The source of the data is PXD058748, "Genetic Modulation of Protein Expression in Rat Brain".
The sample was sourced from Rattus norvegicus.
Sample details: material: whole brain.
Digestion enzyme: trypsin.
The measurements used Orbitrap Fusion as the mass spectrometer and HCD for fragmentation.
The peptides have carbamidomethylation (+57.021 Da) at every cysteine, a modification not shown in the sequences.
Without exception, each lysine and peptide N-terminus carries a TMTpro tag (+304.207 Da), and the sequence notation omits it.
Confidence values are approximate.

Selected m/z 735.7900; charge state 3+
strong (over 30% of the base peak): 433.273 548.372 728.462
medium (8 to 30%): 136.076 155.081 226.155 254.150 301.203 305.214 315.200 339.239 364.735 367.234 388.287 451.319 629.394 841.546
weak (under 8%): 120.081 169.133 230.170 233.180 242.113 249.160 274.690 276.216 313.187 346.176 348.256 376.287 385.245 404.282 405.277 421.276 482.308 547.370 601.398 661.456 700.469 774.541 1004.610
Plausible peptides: {"QPVVIYSSPGVLLPK": "99%"}
PTMs: only the fixed ones
Chemical formula: C92[13C]14H175N19[15N]4O26
Share of listed intensity explained: 76%
Backbone bonds with an ion: 9 of 14
From protein: Carnitine O-acetyltransferase (Crat, Q704S8)
Residues: 112-126
Annotation:
| m/z | ion |
|---|---|
| 136.076 | immonium Y |
| 155.081 | internal-PG |
| 242.113 | internal-SPG |
| 254.150 | internal-PGV |
| 274.690 | y2^2 |
| 305.214 | tag ion |
| 367.234 | internal-PGVL |
| 405.277 | a1 |
| 433.273 | b1 |
| 451.319 | y1 |
| 548.372 | y2 |
| 601.398 | a3 |
| 629.394 | b3 |
| 661.456 | y3 |
| 700.469 | a4 |
| 728.462 | b4 |
| 774.541 | y4 |
| 841.546 | b5 |
| 1004.610 | b6 |